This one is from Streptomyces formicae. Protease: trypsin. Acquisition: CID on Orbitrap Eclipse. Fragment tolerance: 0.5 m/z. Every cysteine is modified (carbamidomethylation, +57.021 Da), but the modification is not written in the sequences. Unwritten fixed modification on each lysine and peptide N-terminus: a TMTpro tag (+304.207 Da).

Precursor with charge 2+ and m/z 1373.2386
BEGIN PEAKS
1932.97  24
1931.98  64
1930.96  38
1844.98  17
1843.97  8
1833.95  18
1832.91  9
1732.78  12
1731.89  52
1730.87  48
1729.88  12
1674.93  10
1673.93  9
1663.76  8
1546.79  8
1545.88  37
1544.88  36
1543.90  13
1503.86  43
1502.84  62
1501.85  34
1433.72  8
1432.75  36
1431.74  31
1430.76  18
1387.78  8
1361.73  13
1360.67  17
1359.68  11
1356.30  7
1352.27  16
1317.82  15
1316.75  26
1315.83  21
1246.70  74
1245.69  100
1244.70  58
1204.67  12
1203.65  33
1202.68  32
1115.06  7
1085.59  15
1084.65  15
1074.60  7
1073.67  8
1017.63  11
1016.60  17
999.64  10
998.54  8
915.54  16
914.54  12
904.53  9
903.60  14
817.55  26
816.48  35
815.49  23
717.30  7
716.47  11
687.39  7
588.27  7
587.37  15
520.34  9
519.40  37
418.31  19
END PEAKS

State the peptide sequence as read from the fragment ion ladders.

Taking the precursor at m/z 1373.2386 with its charge of 2+, we get a neutral mass of 2744.463 Da.

y ladder, starting at 19.018 for water plus a proton, read from the C-terminus:
y(n) 587.37: +568.35 = residues not identified by this step
y(n) 716.47: +129.10 = E
y(n) 815.49: +99.02 = V
y(n) 914.54: +99.05 = V
y(n) 1084.65: +170.11 = a gap, perhaps A + V, or G + L/I
y(n) 1244.70: +160.05 = C(+57.02)
y(n) 1359.68: +114.98 = D
y(n) 1430.76: +71.08 = A
y(n) 1543.90: +113.14 = L/I
y(n) 1729.88: +185.98 = a gap, perhaps W, or A + D, or E + G, or S + V
Going from the last y ion to the whole peptide (MH+): 1015.59 = residues not identified by this step

b series, N-terminal residue first, counted from a proton (1.007):
b1 418.31: +417.30 = L/I with the terminal +304.21
b2 519.40: +101.09 = T
b4 687.39: +167.99 = a gap, perhaps A + P
b5 816.48: +129.09 = E
b6 903.60: +87.12 = S
b7 1016.60: +113.00 = L/I
b8 1073.67: +57.07 = G
b9 1202.68: +129.01 = E
b10 1315.83: +113.15 = L/I
b(n) 1501.85: +186.02 = a gap, perhaps W, or A + D, or E + G, or S + V
b(n) 1930.96: +429.11 = residues not identified by this step

These steps get as far as LT<gap 167.99>ESLGELADC<gap 170.11>VVE<gap 568.35>, leaving the gaps open. Read L as L or I.

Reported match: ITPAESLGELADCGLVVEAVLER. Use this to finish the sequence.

The gap of 167.99 is PA, calculated 168.090.
The gap of 170.11 is GL, calculated 170.106.
The gap of 568.35 is AVLER, calculated 568.333.
Its calculated mass is 2744.459 Da, and the precursor gives 2744.463.

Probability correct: 99%
Matched peaks:
- y5+, 587.37
- y6+, 716.47
- y7+, 815.49
- y8+, 914.54
- y10+, 1084.65
- y11+, 1244.70
- y12+, 1359.68
- y13+, 1430.76
- y14+, 1543.90
- y16+, 1729.88
- b1+, 418.31
- b2+, 519.40
- b4+, 687.39
- b5+, 816.48
- b6+, 903.60
- b7+, 1016.60
- b8+, 1073.67
- b9+, 1202.68
- b10+, 1315.83
- b12+, 1501.85
- b16+, 1930.96
- b7-H2O+, 998.54
- b7-NH3+, 999.64
- b2+ isotope, 520.34
- y5+ isotope, 588.27
- b6+ isotope, 904.53
- b7+ isotope, 1017.63